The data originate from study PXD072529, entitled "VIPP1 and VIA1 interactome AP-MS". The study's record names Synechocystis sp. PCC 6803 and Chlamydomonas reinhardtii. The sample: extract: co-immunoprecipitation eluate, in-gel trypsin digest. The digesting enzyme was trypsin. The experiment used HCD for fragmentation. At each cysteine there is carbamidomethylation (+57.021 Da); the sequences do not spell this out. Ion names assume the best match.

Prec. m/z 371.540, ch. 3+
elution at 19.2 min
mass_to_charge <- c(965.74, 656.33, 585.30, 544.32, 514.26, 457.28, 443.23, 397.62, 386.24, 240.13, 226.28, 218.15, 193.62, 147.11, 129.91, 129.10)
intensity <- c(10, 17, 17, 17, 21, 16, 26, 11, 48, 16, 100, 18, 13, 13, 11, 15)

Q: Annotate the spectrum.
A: 147.11 = y1 +K, 218.15 = y2 +A, 386.24 = y4 +PA, 193.62 = y4++, 457.28 = y5 +A, 443.23 = b5, 514.26 = b6 +A, 585.30 = b7 +A, 129.10 = y1-H2O, 240.13 = int AAP

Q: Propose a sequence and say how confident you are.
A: KDAGAAAAAPAAK, probability 0.99

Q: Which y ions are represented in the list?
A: y1, y2, y4 and y5.